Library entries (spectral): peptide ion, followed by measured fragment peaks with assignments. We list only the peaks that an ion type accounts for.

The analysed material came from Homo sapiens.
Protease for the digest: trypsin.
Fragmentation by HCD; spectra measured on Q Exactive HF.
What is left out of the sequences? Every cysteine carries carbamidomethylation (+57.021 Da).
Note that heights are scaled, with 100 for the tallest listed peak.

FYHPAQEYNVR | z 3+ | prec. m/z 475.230
120.081 100 immonium F
136.076 59 immonium Y
158.092 9 y1-NH3
175.119 46 y1
257.160 6 y2-NH3
274.187 6 y2
297.155 7 int(PAQ)
388.230 21 y3
448.196 21 b3
551.293 21 y4
616.286 6 b5
680.334 17 y5
791.366 8 y6-NH3
959.459 7 y8-NH3
976.482 11 y8
Confidence: very high

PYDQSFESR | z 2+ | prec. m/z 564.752
120.081 9 immonium F
136.076 31 immonium Y
158.093 7 y1-NH3
175.119 100 y1
233.129 59 a2
261.124 11 b2
262.151 19 y2
376.151 11 b3
504.206 15 b4
538.263 8 y4
625.295 18 y5
735.343 5 y6-H2O
736.329 10 y6-NH3
753.353 27 y6
868.378 60 y7
1031.444 48 y8
Confidence: very high

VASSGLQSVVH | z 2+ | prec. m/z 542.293
143.118 100 a2
156.077 69 y1
171.113 73 b2
255.146 28 y2
258.145 24 b3
354.214 10 y3
441.246 25 y4
552.279 15 y5-NH3
569.300 15 y5
739.407 17 y7
826.443 14 y8
913.473 35 y9
984.513 17 y10
Confidence: very high

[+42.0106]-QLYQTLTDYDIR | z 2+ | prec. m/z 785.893
136.075 29 immonium Y
143.081 11 a1
171.076 100 b1
175.118 16 y1
197.128 3 int(TL-H2O)
201.123 5 int(DI-CO)
212.102 4 int(QT-H2O)
215.139 4 int(TL)
229.118 7 int(DI)
230.112 4 int(QT)
249.159 15 int(LY-CO)
256.164 3 a2
271.177 2 y2-NH3
277.154 8 int(LY)
284.160 52 b2
288.202 59 y2
292.128 9 int(YQ)
375.165 5 int(YQT-H2O)
393.175 3 int(YQT)
403.228 5 y3
405.212 5 int(LYQ)
447.222 7 b3
553.776 3 y9-H2O++
566.291 17 y4
658.317 5 b5-H2O
676.326 3 b5
681.317 11 y5
782.365 27 y6
895.449 21 y7
978.486 4 y8-H2O
996.496 40 y8
1106.544 9 y9-H2O
1107.535 14 y9-NH3
1124.555 27 y9
1269.603 3 y10-H2O
1270.608 3 y10-H2O iso1
1287.619 18 y10
1400.702 7 y11
Confidence: high

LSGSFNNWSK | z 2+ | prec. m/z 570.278
120.081 70 immonium F
129.102 65 y1-H2O
130.086 36 y1-NH3
145.060 14 int(SG)
147.112 74 y1
159.091 9 immonium W
173.128 100 a2
183.112 14 b2-H2O
201.123 56 b2
207.112 58 int(SF-CO)
229.093 9 int(NN)
234.144 18 y2
235.107 13 int(SF)
240.133 16 b3-H2O
420.223 30 y3
534.266 21 y4
648.309 32 y5
795.374 24 y6
882.407 20 y7
939.429 67 y8
1008.448 15 y9-H2O
1009.440 15 y9-NH3
1026.462 89 y9
Confidence: very high